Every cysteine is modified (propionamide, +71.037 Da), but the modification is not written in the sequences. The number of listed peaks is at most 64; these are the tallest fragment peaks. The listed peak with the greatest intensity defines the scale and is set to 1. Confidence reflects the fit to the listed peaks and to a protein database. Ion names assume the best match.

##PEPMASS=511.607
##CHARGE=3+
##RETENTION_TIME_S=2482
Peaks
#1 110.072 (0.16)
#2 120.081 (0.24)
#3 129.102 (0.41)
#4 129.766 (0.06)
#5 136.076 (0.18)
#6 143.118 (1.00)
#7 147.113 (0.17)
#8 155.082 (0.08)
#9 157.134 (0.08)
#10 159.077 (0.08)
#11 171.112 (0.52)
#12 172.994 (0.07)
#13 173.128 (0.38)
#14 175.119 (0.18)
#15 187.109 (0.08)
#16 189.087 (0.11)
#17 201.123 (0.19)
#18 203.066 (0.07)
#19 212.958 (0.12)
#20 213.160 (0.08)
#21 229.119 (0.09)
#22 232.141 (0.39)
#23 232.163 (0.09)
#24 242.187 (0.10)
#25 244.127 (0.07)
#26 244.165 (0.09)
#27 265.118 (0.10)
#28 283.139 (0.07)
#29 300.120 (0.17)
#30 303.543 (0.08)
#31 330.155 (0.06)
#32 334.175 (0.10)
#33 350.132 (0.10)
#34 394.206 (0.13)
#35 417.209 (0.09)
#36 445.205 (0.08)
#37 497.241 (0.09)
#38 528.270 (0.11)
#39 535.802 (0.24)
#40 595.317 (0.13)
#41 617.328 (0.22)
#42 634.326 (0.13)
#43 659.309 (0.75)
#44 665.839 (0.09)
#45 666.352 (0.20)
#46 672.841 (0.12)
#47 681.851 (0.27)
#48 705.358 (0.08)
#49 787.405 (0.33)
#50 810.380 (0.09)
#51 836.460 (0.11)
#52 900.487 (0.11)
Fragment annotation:
143.118 a2
659.309 y6
171.112 b2
232.141 y2
787.405 y7
681.851 y12^2
535.802 y10^2
617.328 y11^2
201.123 internal-VE-28
136.076 Y immonium
175.119 y1
394.206 y7^2
672.841 y12-18^2
900.487 y8
334.175 internal-YGL
242.187 internal-IK
350.132 internal-EYG
229.119 internal-VE
445.205 b4-18
330.155 y6^2
Best hit: AVEYGLIKPSQDGR (0.99)
Elemental formula: C67H109N19O22
Share of listed intensity explained: 56%
Observed mass: 1531.799 Da

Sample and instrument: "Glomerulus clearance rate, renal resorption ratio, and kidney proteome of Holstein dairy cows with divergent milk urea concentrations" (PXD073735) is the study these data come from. Sample: Bos taurus. Recorded for this sample: strain: German Holstein; material: kidney cortex and medulla; medium: total mixed ration, 15% crude protein. Protein digestion was performed with trypsin. Data were collected on Q Exactive HF.